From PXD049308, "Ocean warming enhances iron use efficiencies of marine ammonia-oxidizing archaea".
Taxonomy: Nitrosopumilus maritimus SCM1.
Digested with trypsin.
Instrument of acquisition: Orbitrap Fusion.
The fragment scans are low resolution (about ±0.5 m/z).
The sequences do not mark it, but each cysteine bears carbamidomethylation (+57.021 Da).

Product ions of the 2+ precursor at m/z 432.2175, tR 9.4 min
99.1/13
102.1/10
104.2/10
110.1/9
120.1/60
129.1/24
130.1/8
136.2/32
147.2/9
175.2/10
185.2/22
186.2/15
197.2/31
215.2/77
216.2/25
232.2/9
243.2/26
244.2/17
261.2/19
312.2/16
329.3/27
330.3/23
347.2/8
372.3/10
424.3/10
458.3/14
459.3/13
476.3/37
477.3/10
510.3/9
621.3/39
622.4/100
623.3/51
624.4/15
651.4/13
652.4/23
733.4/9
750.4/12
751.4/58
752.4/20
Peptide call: IEYEGPR
Chance of being right: 0.99
Other contenders: none in contention
Mods: none | Monoisotopic mass: 862.4185 Da | Precursor error: +2.3 ppm | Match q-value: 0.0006 | Protein's organism: Nitrosopumilus maritimus | Precursor neutral mass: 862.420 Da | Residues the ladder does not order: G5-P6
Interpreted peaks: 215.2 [a_2] | 621.3 [y_5] | 136.2 [imm. Y] | 329.3 [y_3] | 243.2 [b_2] | 312.2 [y_3-NH3] | 458.3 [y_4] | 750.4 [y_6] | 175.2 [y_1] | 733.4 [y_6-NH3]